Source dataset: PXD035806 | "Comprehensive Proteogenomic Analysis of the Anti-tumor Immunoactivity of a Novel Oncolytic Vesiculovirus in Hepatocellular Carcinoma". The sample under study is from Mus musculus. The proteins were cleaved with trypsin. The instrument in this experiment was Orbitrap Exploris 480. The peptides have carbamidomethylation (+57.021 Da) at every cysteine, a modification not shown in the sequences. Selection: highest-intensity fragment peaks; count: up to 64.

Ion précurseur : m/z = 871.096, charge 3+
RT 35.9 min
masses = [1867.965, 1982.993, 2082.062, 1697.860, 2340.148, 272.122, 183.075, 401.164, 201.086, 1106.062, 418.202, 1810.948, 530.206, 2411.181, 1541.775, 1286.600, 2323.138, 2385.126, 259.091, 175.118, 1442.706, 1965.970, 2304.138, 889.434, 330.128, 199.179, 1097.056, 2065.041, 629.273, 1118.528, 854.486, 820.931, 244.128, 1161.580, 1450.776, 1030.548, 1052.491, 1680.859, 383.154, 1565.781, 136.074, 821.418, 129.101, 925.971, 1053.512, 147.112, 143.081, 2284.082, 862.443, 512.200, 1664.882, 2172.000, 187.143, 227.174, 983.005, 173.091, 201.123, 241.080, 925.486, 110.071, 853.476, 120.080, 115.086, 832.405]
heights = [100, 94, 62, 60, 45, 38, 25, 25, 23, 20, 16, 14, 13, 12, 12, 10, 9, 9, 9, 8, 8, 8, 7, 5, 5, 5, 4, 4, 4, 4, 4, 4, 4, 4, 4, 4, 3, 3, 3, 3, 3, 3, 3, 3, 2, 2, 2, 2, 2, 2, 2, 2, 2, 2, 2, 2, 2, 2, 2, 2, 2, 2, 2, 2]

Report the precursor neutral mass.
From (m/z − 1.00728) × 3 we get 2610.266 Da.

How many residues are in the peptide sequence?
Residue count: 24.

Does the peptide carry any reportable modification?
Yep: acetylation on the N-terminus.

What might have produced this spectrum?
{"(+42.01)-SAAEEVDGLGVVRPHYGSVLDNER": "99%"}

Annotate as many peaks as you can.
m/z 110.071: Imm-H
m/z 115.086: internal-AA-28
m/z 136.074: Imm-Y
m/z 143.081: internal-AA
m/z 173.091: a2
m/z 175.118: y1
m/z 183.075: b2-18
m/z 201.086: b2
m/z 241.080: internal-EE-18
m/z 244.128: a3
m/z 259.091: internal-EE
m/z 272.122: b3
m/z 330.128: internal-AEE
m/z 383.154: b4-18
m/z 401.164: b4
m/z 418.202: y3
m/z 512.200: b5-18
m/z 530.206: b5
m/z 629.273: b6
m/z 820.931: y14^2
m/z 832.405: y7
m/z 889.434: y8
m/z 925.486: y17-18^2
m/z 925.971: y17-17^2
m/z 1052.491: y9
m/z 1097.056: y20-18^2
m/z 1106.062: y20^2
m/z 1161.580: y21-18^2
m/z 1286.600: y11
m/z 1442.706: y12
m/z 1541.775: y13
m/z 1697.860: y15
m/z 1810.948: y16
m/z 1867.965: y17
m/z 1965.970: b19
m/z 1982.993: y18
m/z 2065.041: y19-17
m/z 2082.062: y19
m/z 2340.148: y21
m/z 2411.181: y22

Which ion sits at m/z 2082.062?
You are looking at y19 at m/z 2082.062, which corresponds to the last 19 residues (VDGLGVVRPHYGSVLDNER), charge 1+.

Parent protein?
Ras GTPase-activating-like protein IQGAP1 (Iqgap1, Q9JKF1), residues 2 to 25 (not unique: other genes encoding it, 1).

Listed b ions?
b2, b3, b4, b5, b6 and b19.

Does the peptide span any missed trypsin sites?
Missed cleavages: none.